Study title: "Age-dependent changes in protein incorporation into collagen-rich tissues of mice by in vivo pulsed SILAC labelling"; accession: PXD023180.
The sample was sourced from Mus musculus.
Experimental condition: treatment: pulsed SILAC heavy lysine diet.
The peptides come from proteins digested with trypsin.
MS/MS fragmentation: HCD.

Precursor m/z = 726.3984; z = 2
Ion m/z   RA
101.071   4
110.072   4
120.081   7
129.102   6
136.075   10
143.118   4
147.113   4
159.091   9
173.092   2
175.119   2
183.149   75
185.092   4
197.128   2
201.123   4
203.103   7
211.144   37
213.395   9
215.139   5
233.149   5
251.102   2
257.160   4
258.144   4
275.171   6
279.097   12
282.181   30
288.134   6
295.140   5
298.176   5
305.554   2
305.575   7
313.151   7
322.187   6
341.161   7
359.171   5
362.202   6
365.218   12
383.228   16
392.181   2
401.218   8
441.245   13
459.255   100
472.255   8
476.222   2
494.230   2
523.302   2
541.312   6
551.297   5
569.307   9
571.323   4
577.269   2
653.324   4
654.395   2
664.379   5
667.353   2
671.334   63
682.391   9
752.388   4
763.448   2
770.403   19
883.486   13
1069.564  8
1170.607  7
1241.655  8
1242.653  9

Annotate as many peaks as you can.
y1 +K at 147.113, y2 +Q at 275.171, y3 +S at 362.202, y4 +P at 459.255, y6 +PD at 671.334, y7 +V at 770.403, y8 +L at 883.486, y9 +W at 1069.564, y10 +T at 1170.607, y11 +A at 1241.655, b2 +PI at 211.144, b3 +A at 282.181, b4 +T at 383.228, b5 +W at 569.307, b6 +L at 682.391, y1-18 at 129.102, y2-18 at 257.160, y2-17 at 258.144, y4-18 at 441.245, y6-18 at 653.324, y7-18 at 752.388, b4-18 at 365.218, b5-18 at 551.297, b6-18 at 664.379, b7-18 at 763.448, a2 at 183.149, a5 at 541.312, a6 at 654.395, int. AT at 173.092, int. PS at 185.092, int. VP at 197.128, int. TW at 288.134, int. PSQ-18 at 295.140, int. PSQ at 313.151, int. ATW-18 at 341.161, int. ATW at 359.171, int. TWL at 401.218, int. IATW at 472.255, imm Q at 101.071, imm W at 159.091, y11 iso1 at 1242.653

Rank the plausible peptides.
PIATWLVPDPSQK
Probability correct: 0.99

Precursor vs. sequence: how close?
That is an error of +0.2 ppm, since the calculated m/z is 726.3983.